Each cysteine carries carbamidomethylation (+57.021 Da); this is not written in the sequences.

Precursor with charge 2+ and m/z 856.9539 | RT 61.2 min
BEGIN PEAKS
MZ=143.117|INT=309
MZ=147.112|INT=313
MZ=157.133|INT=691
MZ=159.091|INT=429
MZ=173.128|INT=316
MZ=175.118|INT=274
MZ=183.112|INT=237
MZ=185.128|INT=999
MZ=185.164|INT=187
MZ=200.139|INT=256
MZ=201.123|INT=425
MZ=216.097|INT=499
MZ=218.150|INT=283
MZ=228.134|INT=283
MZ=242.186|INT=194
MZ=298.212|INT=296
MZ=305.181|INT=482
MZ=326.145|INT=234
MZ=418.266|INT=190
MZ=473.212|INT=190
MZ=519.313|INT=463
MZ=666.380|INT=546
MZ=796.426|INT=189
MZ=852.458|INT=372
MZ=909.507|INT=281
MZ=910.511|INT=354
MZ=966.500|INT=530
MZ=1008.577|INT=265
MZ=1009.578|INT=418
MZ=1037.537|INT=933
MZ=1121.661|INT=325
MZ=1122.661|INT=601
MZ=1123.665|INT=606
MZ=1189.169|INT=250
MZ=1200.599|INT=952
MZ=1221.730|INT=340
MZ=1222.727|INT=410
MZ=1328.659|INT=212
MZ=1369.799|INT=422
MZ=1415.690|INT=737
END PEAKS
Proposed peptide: ALISQYANWFTLSAK
Match confidence: 0.99
Mods: none | Intensity explained: 59% | Bond coverage: 13 of 14 | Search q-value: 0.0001 | Order not fixed by the main ion series: A1-L2
Matched peaks:
| m/z | ion |
|---|---|
| 147.112 | y1+ |
| 157.133 | a2+ |
| 159.091 | immonium W |
| 185.128 | b2+ |
| 200.139 | y2-H2O+ |
| 201.123 | y2-NH3+ |
| 216.097 | int SQ |
| 218.150 | y2+ |
| 298.212 | b3+ |
| 305.181 | y3+ |
| 418.266 | y4+ |
| 519.313 | y5+ |
| 666.380 | y6+ |
| 852.458 | y7+ |
| 966.500 | y8+ |
| 1037.537 | y9+ |
| 1200.599 | y10+ |
| 1328.659 | y11+ |
| 1415.690 | y12+ |

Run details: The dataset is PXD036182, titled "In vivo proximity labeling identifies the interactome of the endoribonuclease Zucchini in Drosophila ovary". Derived from Drosophila melanogaster. TurboID proximity labeling in Drosophila ovaries was used to map the proximal proteome of the piRNA biogenesis endoribonuclease Zucchini (Zuc). Biotinylated peptides from ovaries expressing Zuc-TurboID were compared with a control TurboID construct, here a nuclear export signal (NES) TurboID. Conditions of this sample: material: ovary; genotype: transgenic Zucchini-TurboID; treatment: bait: Zucchini-TurboID; extract: streptavidin-enriched biotinylated peptides. For digestion, trypsin was used. MS instrument: Orbitrap Eclipse | fragmentation: HCD.